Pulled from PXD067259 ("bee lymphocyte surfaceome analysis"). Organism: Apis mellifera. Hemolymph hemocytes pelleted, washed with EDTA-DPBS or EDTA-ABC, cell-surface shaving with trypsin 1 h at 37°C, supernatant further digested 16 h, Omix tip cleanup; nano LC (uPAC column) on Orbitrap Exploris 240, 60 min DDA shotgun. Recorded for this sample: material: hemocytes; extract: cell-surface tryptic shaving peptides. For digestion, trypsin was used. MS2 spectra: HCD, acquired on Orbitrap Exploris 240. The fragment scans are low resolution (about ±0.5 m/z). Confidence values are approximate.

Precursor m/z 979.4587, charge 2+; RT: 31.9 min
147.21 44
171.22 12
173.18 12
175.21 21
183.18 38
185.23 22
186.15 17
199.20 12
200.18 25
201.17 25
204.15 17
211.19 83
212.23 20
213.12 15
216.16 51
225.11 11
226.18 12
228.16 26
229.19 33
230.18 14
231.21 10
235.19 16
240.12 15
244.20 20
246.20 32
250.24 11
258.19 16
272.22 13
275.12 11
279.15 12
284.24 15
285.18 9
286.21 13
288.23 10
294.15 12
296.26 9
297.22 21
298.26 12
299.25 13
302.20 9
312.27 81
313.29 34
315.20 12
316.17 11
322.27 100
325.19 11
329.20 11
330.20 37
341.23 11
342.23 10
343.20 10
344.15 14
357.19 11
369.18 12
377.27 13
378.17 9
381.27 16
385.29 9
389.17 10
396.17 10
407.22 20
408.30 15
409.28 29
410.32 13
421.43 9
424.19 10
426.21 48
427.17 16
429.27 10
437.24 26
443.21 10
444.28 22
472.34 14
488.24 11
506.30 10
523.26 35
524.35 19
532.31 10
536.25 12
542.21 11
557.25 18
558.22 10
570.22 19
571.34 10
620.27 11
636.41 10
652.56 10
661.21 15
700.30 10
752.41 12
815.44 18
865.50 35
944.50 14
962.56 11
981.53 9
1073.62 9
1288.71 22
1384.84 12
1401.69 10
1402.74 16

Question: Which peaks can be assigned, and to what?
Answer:
147.21	y1
246.20	y2
409.28	y3
523.26	y4
815.44	y6
944.50	y7
1401.69	y11
865.50	y14++
229.19	b2
330.20	b3
444.28	b4
557.25	b5
228.16	y2-H2O
506.30	y4-NH3
211.19	b2-H2O
312.27	b3-H2O
426.21	b4-H2O
1288.71	b11-H2O
302.20	a3

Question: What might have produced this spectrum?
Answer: [Acetyl]-SVTNLNSQQEYENYVK
Estimated confidence: 0.99

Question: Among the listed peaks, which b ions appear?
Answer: b2, b3, b4 and b5.

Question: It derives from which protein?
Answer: Glutaredoxin 3 (409355, A0A7M7IS32), residues 2 to 17.

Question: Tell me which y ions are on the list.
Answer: y1, y2, y3, y4, y6, y7, y11 and y14.

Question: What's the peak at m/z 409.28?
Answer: Peak m/z 409.28 -> y3: the last 3 residues (YVK), charge 1+.